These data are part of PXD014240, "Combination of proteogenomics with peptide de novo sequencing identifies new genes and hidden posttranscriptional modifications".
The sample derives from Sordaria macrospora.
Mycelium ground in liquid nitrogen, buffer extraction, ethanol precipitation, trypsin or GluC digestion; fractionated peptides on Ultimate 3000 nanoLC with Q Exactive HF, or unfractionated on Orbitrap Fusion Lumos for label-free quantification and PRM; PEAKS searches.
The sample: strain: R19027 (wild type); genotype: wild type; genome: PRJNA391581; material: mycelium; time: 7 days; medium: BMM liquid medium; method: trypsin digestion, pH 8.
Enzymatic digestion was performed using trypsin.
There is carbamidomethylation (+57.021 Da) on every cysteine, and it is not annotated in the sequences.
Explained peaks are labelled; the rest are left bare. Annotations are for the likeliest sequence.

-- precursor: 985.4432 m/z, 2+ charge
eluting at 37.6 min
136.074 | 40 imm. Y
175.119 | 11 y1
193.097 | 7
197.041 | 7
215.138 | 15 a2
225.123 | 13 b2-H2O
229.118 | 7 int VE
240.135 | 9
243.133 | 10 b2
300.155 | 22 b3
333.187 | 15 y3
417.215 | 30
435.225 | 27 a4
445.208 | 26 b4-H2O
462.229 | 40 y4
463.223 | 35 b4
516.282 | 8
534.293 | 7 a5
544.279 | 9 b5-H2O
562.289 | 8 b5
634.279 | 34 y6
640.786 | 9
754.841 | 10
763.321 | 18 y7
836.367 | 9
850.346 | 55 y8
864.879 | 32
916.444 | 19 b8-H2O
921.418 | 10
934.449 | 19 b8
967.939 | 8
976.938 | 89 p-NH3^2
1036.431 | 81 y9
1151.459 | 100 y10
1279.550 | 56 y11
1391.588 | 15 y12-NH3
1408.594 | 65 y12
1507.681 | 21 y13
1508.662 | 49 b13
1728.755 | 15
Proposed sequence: ELGYVEKDWSEGDESAR
Probability: 0.99
Modifications: none
Chemical formula: C84H124N22O33
Calculated monoisotopic mass: 1968.8701 Da
Mass error: +0.9 ppm
Bonds covered: 13 of 16
Protein: nicotinate phosphoribosyltransferase (SMACR_01330, A0A8S8ZW58)
Position in protein: 451-467